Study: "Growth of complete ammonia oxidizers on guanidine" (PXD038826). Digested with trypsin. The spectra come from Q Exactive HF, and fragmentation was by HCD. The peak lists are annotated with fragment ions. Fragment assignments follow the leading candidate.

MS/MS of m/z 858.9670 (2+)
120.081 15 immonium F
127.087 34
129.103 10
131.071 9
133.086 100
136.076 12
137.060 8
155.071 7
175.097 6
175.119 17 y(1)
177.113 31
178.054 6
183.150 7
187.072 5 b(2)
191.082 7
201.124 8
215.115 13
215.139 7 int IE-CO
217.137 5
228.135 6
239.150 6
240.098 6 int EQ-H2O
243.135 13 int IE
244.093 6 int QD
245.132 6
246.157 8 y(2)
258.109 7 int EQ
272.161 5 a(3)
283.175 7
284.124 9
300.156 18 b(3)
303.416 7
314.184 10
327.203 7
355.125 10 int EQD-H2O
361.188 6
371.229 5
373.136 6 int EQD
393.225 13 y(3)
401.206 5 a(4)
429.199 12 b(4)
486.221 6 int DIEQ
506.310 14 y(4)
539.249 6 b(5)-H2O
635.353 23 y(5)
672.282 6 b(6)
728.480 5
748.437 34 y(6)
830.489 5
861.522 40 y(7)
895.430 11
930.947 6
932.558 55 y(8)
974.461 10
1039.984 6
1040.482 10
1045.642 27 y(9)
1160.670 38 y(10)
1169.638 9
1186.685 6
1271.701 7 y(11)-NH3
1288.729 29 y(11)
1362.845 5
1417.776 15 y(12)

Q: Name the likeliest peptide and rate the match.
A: ADIEQDLALLEIFAR
Match confidence: 0.99
Alternative assignments: none

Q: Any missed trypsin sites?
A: There are none.

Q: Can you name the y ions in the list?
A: y1, y2, y3, y4, y5, y6, y7, y8, y9, y10, y11 and y12.